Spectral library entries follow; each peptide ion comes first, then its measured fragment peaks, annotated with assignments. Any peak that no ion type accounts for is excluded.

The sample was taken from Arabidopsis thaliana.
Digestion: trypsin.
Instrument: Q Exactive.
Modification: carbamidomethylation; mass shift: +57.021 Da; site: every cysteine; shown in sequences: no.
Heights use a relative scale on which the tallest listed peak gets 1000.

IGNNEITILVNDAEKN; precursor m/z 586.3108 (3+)
<pre>
1) m/z 372.1860 | intensity 130 | ion y3-H2O
2) m/z 390.2013 | intensity 134 | ion y3
3) m/z 400.1846 | intensity 105 | ion int. VNDA
4) m/z 430.1579 | intensity 250 | ion int. NDAE
5) m/z 461.2337 | intensity 219 | ion y4
6) m/z 528.2471 | intensity 390 | ion b5
7) m/z 558.2559 | intensity 114 | ion y5-H2O
8) m/z 576.2609 | intensity 298 | ion y5
9) m/z 624.2992 | intensity 141 | ion b6-NH3
10) m/z 641.3233 | intensity 247 | ion b6
11) m/z 673.2853 | intensity 248 | ion y6-NH3
12) m/z 690.3099 | intensity 1000 | ion y6
13) m/z 724.3626 | intensity 965 | ion b7-H2O
14) m/z 742.3759 | intensity 399 | ion b7
15) m/z 772.3503 | intensity 180 | ion y7-NH3
16) m/z 789.3767 | intensity 909 | ion y7
17) m/z 837.4431 | intensity 539 | ion b8-H2O
18) m/z 838.4264 | intensity 174 | ion b8-NH3
19) m/z 855.4618 | intensity 411 | ion b8
20) m/z 902.4619 | intensity 539 | ion y8
</pre>
Probability: 99%

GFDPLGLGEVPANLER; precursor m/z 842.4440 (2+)
<pre>
1) m/z 417.1730 | intensity 60 | ion b4
2) m/z 587.2884 | intensity 53 | ion b6
3) m/z 682.8887 | intensity 200 | ion y13^2
4) m/z 699.3807 | intensity 520 | ion y6
5) m/z 798.4544 | intensity 222 | ion y7
6) m/z 927.4929 | intensity 130 | ion y8
7) m/z 984.5165 | intensity 1000 | ion y9
8) m/z 1097.5931 | intensity 239 | ion y10
9) m/z 1154.6202 | intensity 665 | ion y11
10) m/z 1267.7073 | intensity 141 | ion y12
11) m/z 1364.7574 | intensity 123 | ion y13
</pre>
Probability: 99%